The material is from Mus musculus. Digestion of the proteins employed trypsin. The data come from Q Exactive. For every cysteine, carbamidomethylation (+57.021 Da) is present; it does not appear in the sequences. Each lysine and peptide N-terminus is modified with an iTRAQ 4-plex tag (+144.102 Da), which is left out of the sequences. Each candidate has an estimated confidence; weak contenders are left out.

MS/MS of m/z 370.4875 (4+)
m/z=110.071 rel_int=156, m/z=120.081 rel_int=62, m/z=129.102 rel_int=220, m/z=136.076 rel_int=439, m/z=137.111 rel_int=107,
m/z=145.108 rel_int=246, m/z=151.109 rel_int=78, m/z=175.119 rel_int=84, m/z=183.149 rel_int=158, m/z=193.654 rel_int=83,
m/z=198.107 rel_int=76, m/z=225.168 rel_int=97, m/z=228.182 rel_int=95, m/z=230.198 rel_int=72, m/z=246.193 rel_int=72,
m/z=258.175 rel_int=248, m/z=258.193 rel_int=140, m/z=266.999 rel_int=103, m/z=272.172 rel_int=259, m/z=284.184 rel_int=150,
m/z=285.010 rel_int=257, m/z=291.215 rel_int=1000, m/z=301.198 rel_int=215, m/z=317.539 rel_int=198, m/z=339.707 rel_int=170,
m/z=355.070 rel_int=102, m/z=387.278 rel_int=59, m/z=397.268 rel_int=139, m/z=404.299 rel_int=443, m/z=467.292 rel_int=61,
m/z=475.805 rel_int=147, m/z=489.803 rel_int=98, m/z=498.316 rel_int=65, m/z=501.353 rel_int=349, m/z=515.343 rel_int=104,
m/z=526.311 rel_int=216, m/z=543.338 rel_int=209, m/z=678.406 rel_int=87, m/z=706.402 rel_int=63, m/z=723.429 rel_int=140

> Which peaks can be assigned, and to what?
* 136.076 = imm Y
* 145.108 = tag ion
* 151.109 = b_1++
* 272.172 = b_3++
* 291.215 = y_1
* 387.278 = y_4++
* 397.268 = b_2-NH3
* 404.299 = y_2
* 489.803 = b_5++
* 501.353 = y_3
* 515.343 = a_3
* 526.311 = b_3-NH3
* 543.338 = b_3
* 678.406 = a_4
* 706.402 = b_4

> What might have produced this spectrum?
RLEYKPIK
Assignment confidence: very likely
Runners-up: n/a

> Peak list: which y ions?
y1, y2, y3 and y4.

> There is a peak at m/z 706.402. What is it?
The annotation at m/z 706.402 is b_4, which stands for the first 4 residues (RLEY), charge 1+.